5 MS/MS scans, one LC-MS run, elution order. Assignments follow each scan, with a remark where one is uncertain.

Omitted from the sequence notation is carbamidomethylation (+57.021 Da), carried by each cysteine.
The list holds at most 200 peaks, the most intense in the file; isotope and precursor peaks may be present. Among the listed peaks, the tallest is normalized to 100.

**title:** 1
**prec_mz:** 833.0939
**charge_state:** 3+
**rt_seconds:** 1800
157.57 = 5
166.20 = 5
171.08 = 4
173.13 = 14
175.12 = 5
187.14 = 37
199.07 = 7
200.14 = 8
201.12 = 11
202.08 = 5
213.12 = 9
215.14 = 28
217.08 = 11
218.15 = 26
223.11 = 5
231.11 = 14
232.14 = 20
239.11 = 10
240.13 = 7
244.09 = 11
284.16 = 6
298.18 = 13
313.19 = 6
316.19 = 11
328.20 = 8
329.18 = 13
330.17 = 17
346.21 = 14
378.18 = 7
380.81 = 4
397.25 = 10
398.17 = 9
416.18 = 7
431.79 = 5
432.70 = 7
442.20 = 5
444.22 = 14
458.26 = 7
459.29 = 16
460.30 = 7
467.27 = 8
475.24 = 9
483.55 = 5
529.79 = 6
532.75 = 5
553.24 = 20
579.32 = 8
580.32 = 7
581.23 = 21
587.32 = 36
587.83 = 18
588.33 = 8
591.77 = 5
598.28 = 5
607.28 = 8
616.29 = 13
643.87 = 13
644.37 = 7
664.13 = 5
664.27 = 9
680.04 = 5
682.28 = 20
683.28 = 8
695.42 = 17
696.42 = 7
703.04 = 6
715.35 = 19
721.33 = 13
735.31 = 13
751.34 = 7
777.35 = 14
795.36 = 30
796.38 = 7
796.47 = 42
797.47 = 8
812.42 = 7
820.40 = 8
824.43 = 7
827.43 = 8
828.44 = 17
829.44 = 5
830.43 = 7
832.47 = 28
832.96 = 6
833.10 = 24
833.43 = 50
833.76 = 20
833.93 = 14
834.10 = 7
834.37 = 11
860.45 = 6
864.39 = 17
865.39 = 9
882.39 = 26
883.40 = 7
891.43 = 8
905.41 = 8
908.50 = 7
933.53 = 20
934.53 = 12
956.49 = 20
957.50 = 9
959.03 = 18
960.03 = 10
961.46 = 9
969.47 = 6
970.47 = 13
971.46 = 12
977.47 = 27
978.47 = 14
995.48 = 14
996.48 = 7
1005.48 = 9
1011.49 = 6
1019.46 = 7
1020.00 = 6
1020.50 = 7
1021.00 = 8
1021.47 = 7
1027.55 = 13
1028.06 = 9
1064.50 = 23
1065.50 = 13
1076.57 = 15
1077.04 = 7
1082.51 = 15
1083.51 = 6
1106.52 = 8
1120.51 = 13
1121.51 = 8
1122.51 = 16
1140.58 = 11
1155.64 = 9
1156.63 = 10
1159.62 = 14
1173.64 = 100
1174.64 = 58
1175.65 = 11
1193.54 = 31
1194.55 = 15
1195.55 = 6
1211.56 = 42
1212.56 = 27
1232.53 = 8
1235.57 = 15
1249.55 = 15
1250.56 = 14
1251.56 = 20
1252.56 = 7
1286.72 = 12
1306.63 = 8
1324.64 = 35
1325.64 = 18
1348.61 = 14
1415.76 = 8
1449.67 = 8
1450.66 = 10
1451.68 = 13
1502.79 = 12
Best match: GGEEAHTLSISELPE[+14.0157]HTHVLQAK
Certainty: 0.90
Formula: C108H173N31O37
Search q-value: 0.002
Neutral mass: 2496.260 Da
Assigned peaks: 187.14 = int(TL-CO) | 199.07 = int(SE-H2O) | 200.14 = y2-H2O | 201.12 = y2-NH3 | 215.14 = int(TL) | 217.08 = int(SE) | 218.15 = y2 | 239.11 = int(HT) | 244.09 = b3 | 313.19 = int(LQA) | 328.20 = y3-H2O | 329.18 = y3-NH3 | 330.17 = int(ISE) | 346.21 = y3 | 378.18 = int(PE[+14.0157]H) | 432.70 = b9-H2O++ | 458.26 = y8-H2O++ | 459.29 = y4 | 460.30 = y4 isotope | 467.27 = y8++ | 475.24 = int(HTHV) | 529.79 = y9-H2O++ | 532.75 = b11-H2O++ | 553.24 = a6 | 581.23 = b6 | 587.32 = y10++ | 587.83 = y10++ isotope | 588.33 = y10++ 2nd isotope | 616.29 = int(PE[+14.0157]HTH) | 643.87 = y11++ | 644.37 = y11++ isotope | 664.27 = b7-H2O | 682.28 = b7 | 683.28 = b7 isotope | 695.42 = y6 | 696.42 = y6 isotope | 715.35 = int(PE[+14.0157]HTHV) | 777.35 = b8-H2O | 795.36 = b8 | 796.47 = y7 | 797.47 = y7 isotope | 827.43 = p-NH3+++ | 833.10 = p+++ | 833.43 = p+++ isotope | 833.76 = p+++ 2nd isotope | 834.10 = p+++ 3rd isotope | 864.39 = b9-H2O | 865.39 = b9-H2O isotope | 882.39 = b9 | 883.40 = b9 isotope | 908.50 = y16++ | 933.53 = y8 | 934.53 = y8 isotope | 959.03 = y17++ | 961.46 = b18-H2O++ | 970.47 = b18++ | 977.47 = b10-H2O | 978.47 = b10-H2O isotope | 995.48 = b10 | 996.48 = b10 isotope | 1020.00 = b19++ | 1020.50 = b19++ isotope | 1021.00 = b19++ 2nd isotope | 1064.50 = b11-H2O | 1065.50 = b11-H2O isotope | 1082.51 = b11 | 1083.51 = b11 isotope | 1155.64 = y10-H2O | 1156.63 = y10-H2O isotope | 1173.64 = y10 | 1174.64 = y10 isotope | 1175.65 = y10 2nd isotope | 1193.54 = b12-H2O | 1194.55 = b12-H2O isotope | 1195.55 = b12-H2O 2nd isotope | 1211.56 = b12 | 1212.56 = b12 isotope | 1286.72 = y11 | 1306.63 = b13-H2O | 1324.64 = b13 | 1325.64 = b13 isotope | 1415.76 = y12 | 1502.79 = y13

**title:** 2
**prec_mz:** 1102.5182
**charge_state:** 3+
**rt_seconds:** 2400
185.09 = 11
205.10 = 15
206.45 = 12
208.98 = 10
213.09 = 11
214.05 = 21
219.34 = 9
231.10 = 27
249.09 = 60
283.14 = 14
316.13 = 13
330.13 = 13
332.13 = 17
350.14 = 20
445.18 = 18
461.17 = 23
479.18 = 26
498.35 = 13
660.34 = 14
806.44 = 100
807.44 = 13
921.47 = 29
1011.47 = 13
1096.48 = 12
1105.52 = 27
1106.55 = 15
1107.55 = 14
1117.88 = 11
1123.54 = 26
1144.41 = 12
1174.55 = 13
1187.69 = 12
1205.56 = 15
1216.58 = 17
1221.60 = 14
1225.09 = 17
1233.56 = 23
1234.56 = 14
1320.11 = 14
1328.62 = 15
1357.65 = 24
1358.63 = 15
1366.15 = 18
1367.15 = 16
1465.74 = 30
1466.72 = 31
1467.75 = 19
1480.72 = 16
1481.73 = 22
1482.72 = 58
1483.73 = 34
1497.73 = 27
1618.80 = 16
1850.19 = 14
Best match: TM[+15.9949]TEIGPGATIYSYGEH[+15.9949]PYVWNGTASTLTR
Certainty: 0.15
Close rivals: TM[+15.9949]TEIGPGATIYSYGEHP[+15.9949]YVWNGTASTLTR (prob. 0.10); TM[+15.9949]TEIGPGATIYSYGEHPYVW[+15.9949]NGTASTLTR (prob. 0.10); TM[+15.9949]TEIGP[+15.9949]GATIYSYGEHPYVWNGTASTLTR (prob. 0.05); none of these (prob. 0.60)
Neutral mass: 3304.533 Da
Assigned peaks for the leading candidate: 185.09 = b2-CH4SO | 249.09 = b2 | 283.14 = int(GPGA) | 332.13 = b3-H2O | 350.14 = b3 | 461.17 = b4-H2O | 479.18 = b4 | 806.44 = y8 | 807.44 = y8 isotope | 1106.55 = y10 | 1107.55 = y10 isotope | 1216.58 = y21++ | 1233.56 = b12-H2O | 1234.56 = b12-H2O isotope | 1320.11 = y24-H2O++ | 1357.65 = y25++ | 1465.74 = y13 | 1618.80 = y14

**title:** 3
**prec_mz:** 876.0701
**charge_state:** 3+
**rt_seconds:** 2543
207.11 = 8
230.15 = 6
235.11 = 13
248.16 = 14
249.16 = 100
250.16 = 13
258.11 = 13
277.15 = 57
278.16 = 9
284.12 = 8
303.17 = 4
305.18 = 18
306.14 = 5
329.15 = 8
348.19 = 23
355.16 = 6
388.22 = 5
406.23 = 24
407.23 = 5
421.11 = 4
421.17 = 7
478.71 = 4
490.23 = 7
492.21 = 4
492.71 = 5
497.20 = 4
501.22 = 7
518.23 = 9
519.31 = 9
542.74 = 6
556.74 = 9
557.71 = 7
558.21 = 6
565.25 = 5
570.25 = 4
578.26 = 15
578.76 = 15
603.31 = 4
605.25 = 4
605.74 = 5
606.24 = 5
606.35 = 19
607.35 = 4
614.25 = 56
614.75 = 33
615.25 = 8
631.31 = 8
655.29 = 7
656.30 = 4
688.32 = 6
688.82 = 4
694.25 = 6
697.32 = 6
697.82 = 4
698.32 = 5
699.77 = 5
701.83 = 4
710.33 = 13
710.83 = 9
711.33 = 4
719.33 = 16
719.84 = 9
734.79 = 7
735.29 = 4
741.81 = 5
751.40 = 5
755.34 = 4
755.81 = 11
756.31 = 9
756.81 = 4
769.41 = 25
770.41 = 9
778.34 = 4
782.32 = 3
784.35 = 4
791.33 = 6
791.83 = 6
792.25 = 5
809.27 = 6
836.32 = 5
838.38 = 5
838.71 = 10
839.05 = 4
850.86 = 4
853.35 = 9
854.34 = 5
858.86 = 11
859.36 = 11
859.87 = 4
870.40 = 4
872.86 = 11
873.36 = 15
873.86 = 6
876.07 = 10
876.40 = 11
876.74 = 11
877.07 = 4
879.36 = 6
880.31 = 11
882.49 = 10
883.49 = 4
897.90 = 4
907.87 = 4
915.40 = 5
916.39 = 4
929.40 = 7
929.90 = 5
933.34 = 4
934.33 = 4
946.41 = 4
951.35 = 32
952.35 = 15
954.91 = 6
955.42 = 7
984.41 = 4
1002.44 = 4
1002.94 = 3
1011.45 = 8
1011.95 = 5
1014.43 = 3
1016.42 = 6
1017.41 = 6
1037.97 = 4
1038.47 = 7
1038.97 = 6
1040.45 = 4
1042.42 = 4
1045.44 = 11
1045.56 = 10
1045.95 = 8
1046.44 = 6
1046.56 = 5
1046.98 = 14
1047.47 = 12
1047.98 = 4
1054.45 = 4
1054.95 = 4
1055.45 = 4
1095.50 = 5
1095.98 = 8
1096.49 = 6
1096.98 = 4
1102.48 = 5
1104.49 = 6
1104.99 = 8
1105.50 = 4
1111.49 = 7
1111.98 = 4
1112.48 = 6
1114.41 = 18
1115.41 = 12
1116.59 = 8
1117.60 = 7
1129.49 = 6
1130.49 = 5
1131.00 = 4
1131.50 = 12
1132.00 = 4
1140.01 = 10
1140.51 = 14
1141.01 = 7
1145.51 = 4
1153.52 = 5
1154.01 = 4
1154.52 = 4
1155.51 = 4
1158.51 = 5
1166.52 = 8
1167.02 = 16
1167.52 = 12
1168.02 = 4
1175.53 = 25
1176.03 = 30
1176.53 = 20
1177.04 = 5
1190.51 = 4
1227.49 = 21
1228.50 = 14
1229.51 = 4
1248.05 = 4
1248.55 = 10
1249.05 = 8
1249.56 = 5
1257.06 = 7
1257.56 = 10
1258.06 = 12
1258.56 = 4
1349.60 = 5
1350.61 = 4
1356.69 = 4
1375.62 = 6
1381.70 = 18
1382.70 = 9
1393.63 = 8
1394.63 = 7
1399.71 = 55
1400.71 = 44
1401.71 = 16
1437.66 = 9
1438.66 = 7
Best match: IYAADAINNQDPGEAYIYSLTGTK plus a calcium ion in place of two protons (+37.947 Da), site not determined
Certainty: 0.90
Neutral mass: 2625.188 Da
Assigned peaks: 207.11 = int(YA-CO) | 230.15 = y2-H2O | 235.11 = int(YA) | 248.16 = y2 | 249.16 = a2 | 250.16 = a2 isotope | 258.11 = int(AAD) | 277.15 = b2 | 278.16 = b2 isotope | 284.12 = int(PGE) | 305.18 = y3 | 306.14 = int(YAA) | 329.15 = int(AADA) | 348.19 = b3 | 355.16 = int(PGEA) | 388.22 = y4-H2O | 406.23 = y4 | 407.23 = y4 isotope | 421.17 = int(YAAD) | 518.23 = int(PGEAY) | 519.31 = y5 | 606.35 = y6 | 607.35 = y6 isotope | 631.31 = int(PGEAYI) | 751.40 = y7-H2O | 769.41 = y7 | 770.41 = y7 isotope | 838.38 = y23+++ | 838.71 = y23+++ isotope | 839.05 = y23+++ 2nd isotope | 870.40 = p-NH3+++ | 876.07 = p+++ | 876.40 = p+++ isotope | 876.74 = p+++ 2nd isotope | 877.07 = p+++ 3rd isotope | 882.49 = y8 | 883.49 = y8 isotope | 897.90 = y16++ | 946.41 = y17-NH3++ | 954.91 = y17++ | 955.42 = y17++ isotope | 1011.45 = y18++ | 1011.95 = y18++ isotope | 1037.97 = y19-H2O++ | 1038.47 = y19-NH3++ | 1038.97 = y19-NH3++ isotope | 1045.56 = y9 | 1046.56 = y9 isotope | 1046.98 = y19++ | 1047.47 = y19++ isotope | 1047.98 = y19++ 2nd isotope | 1095.98 = y20-NH3++ | 1096.49 = y20-NH3++ isotope | 1096.98 = y20-NH3++ 2nd isotope | 1104.49 = y20++ | 1104.99 = y20++ isotope | 1105.50 = y20++ 2nd isotope | 1116.59 = y10 | 1117.60 = y10 isotope | 1131.50 = y21-NH3++ | 1132.00 = y21-NH3++ isotope | 1140.01 = y21++ | 1140.51 = y21++ isotope | 1141.01 = y21++ 2nd isotope | 1166.52 = y22-H2O++ | 1167.02 = y22-NH3++ | 1167.52 = y22-NH3++ isotope | 1168.02 = y22-NH3++ 2nd isotope | 1175.53 = y22++ | 1176.03 = y22++ isotope | 1176.53 = y22++ 2nd isotope | 1177.04 = y22++ 3rd isotope | 1227.49 = b11 | 1228.50 = b11 isotope | 1229.51 = b11 2nd isotope | 1248.05 = y23-H2O++ | 1248.55 = y23-NH3++ | 1249.05 = y23-NH3++ isotope | 1249.56 = y23-NH3++ 2nd isotope | 1257.06 = y23++ | 1257.56 = y23++ isotope | 1258.06 = y23++ 2nd isotope | 1258.56 = y23++ 3rd isotope | 1381.70 = y13-H2O | 1382.70 = y13-H2O isotope | 1399.71 = y13 | 1400.71 = y13 isotope | 1401.71 = y13 2nd isotope

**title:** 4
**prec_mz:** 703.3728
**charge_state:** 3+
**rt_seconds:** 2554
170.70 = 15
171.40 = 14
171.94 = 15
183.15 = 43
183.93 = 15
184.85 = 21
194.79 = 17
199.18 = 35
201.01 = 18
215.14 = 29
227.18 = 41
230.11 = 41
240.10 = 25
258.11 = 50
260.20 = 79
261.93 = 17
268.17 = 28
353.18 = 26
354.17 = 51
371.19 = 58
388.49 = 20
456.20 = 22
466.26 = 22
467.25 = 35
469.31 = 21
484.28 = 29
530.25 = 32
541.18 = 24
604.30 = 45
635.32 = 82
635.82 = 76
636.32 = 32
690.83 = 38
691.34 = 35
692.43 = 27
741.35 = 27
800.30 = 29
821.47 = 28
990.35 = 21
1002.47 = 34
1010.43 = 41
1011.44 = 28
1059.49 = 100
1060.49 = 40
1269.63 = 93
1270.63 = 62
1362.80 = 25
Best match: QEILLLEPIGGGFHN[+0.9840]GGDLK
Certainty: 0.80
Close rivals: none of these (prob. 0.20)
Neutral mass: 2107.097 Da
Assigned peaks: 199.18 = int(IL-CO) | 227.18 = int(IL) | 230.11 = a2 | 240.10 = b2-H2O | 258.11 = b2 | 260.20 = y2 | 268.17 = int(PIG) | 353.18 = b3-H2O | 354.17 = b3-NH3 | 371.19 = b3 | 466.26 = b4-H2O | 467.25 = b4-NH3 | 469.31 = int(EILL) | 484.28 = b4 | 530.25 = y11++ | 604.30 = y6 | 635.32 = y13++ | 635.82 = y13++ isotope | 636.32 = y13++ 2nd isotope | 690.83 = y14-H2O++ | 691.34 = y14-H2O++ isotope | 692.43 = b6-H2O | 741.35 = y7 | 821.47 = b7-H2O | 1002.47 = y10 | 1059.49 = y11 | 1060.49 = y11 isotope | 1269.63 = y13 | 1270.63 = y13 isotope

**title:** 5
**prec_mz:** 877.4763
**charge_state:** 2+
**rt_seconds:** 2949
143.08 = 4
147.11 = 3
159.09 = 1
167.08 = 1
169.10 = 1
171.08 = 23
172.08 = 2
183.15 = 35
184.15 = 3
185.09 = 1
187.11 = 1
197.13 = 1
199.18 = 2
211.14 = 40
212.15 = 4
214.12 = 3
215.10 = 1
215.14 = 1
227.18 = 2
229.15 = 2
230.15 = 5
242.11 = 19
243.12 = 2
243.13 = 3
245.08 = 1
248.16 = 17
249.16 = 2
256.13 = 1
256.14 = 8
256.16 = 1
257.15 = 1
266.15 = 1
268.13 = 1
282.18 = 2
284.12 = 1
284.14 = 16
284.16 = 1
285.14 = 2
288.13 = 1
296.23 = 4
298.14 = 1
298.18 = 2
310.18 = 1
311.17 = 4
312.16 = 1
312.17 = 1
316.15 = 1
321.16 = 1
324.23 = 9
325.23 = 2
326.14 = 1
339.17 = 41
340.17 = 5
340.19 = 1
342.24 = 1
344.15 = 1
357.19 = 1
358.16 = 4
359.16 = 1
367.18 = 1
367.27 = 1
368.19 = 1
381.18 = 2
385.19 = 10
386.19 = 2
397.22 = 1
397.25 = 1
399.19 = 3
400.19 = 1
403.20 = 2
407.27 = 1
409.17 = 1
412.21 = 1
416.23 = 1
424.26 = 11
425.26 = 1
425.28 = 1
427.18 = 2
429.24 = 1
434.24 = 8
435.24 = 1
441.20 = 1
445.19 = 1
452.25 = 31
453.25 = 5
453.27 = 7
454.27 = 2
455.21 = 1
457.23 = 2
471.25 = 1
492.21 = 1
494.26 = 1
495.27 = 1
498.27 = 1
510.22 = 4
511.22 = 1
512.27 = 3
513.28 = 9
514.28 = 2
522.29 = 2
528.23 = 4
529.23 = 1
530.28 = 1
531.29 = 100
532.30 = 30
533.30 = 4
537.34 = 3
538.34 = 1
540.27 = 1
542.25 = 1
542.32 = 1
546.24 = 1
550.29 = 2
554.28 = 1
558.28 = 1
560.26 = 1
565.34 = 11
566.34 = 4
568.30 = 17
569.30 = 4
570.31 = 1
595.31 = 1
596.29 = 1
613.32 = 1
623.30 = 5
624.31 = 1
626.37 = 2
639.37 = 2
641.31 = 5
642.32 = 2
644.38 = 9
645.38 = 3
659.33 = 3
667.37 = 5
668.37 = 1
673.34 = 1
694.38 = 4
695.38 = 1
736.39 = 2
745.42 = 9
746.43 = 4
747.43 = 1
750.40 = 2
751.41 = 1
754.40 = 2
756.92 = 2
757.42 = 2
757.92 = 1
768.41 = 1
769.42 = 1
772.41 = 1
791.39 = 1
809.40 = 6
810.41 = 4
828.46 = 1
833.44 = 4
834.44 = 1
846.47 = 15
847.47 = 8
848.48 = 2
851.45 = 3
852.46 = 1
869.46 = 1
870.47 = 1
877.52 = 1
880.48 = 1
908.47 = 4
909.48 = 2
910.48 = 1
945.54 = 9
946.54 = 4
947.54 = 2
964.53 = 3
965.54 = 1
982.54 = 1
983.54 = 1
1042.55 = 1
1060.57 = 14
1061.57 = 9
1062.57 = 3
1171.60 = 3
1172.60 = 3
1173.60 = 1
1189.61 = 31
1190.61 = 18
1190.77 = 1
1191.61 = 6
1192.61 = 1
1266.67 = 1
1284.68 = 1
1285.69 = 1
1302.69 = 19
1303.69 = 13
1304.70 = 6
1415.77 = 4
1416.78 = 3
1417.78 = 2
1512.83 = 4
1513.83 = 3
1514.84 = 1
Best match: [+26.0157]-SGAPLIEDVTTLPWTK
Certainty: 0.90
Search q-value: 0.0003
Neutral mass: 1752.938 Da
Assigned peaks: 143.08 = a2 | 147.11 = y1 | 159.09 = imm W | 169.10 = int(AP) | 171.08 = b2 | 172.08 = b2 isotope | 183.15 = int(PL-CO) | 184.15 = int(PL-CO) isotope | 187.11 = int(DV-CO) | 197.13 = int(TL-H2O) | 199.18 = int(LI-CO) | 211.14 = int(PL) | 212.15 = int(PL) isotope | 214.12 = a3 | 215.10 = int(DV) | 215.14 = int(TL) | 227.18 = int(LI) | 230.15 = y2-H2O | 242.11 = b3 | 243.12 = b3 isotope | 243.13 = int(IE) | 245.08 = int(ED) | 248.16 = y2 | 249.16 = y2 isotope | 256.14 = int(PW-CO) | 257.15 = int(PW-CO) isotope | 282.18 = int(APL) | 284.14 = int(PW) | 285.14 = int(PW) isotope | 288.13 = int(WT) | 298.14 = int(DVT-H2O) | 311.17 = a4 | 312.17 = a4 isotope | 316.15 = int(DVT) | 321.16 = b4-H2O | 324.23 = int(PLI) | 325.23 = int(PLI) isotope | 326.14 = int(EDV-H2O) | 339.17 = b4 | 340.17 = b4 isotope | 344.15 = int(EDV) | 358.16 = int(IED) | 359.16 = int(IED) isotope | 367.18 = int(PWT-H2O) | 385.19 = int(PWT) | 386.19 = int(PWT) isotope | 397.22 = int(LPW) | 416.23 = y3-H2O | 424.26 = a5 | 425.26 = a5 isotope | 434.24 = y3 | 435.24 = y3 isotope | 445.19 = int(EDVT) | 452.25 = b5 | 453.25 = b5 isotope | 453.27 = int(PLIE) | 454.27 = int(PLIE) isotope | 457.23 = int(IEDV) | 471.25 = int(LIED) | 498.27 = int(TLPW) | 513.28 = y4-H2O | 514.28 = y4-H2O isotope | 531.29 = y4 | 532.30 = y4 isotope | 533.30 = y4 2nd isotope | 537.34 = a6 | 538.34 = a6 isotope | 565.34 = b6 | 566.34 = b6 isotope | 568.30 = int(PLIED) | 569.30 = int(PLIED) isotope | 570.31 = int(PLIED) 2nd isotope | 595.31 = y10++ | 626.37 = y5-H2O | 644.38 = y5 | 645.38 = y5 isotope | 667.37 = int(PLIEDV) | 668.37 = int(PLIEDV) isotope | 694.38 = b7 | 695.38 = b7 isotope | 745.42 = y6 | 746.43 = y6 isotope | 747.43 = y6 2nd isotope | 756.92 = y13++ | 757.42 = y13++ isotope | 757.92 = y13++ 2nd isotope | 791.39 = b8-H2O | 809.40 = b8 | 810.41 = b8 isotope | 828.46 = y7-H2O | 846.47 = y7 | 847.47 = y7 isotope | 848.48 = y7 2nd isotope | 880.48 = a9 | 908.47 = b9 | 909.48 = b9 isotope | 910.48 = b9 2nd isotope | 945.54 = y8 | 946.54 = y8 isotope | 947.54 = y8 2nd isotope | 1042.55 = y9-H2O | 1060.57 = y9 | 1061.57 = y9 isotope | 1062.57 = y9 2nd isotope | 1171.60 = y10-H2O | 1172.60 = y10-H2O isotope | 1173.60 = y10-H2O 2nd isotope | 1189.61 = y10 | 1190.61 = y10 isotope | 1191.61 = y10 2nd isotope | 1192.61 = y10 3rd isotope | 1284.68 = y11-H2O | 1285.69 = y11-H2O isotope | 1302.69 = y11 | 1303.69 = y11 isotope | 1304.70 = y11 2nd isotope | 1415.77 = y12 | 1416.78 = y12 isotope | 1417.78 = y12 2nd isotope | 1512.83 = y13 | 1513.83 = y13 isotope | 1514.84 = y13 2nd isotope

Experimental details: Origin (species): Flavobacterium johnsoniae UW101. Recorded for this sample: strain: UW101; extract: SDS-PAGE gel bands, trypsin digest. For digestion, trypsin was used. The spectra were recorded on Orbitrap Fusion Lumos.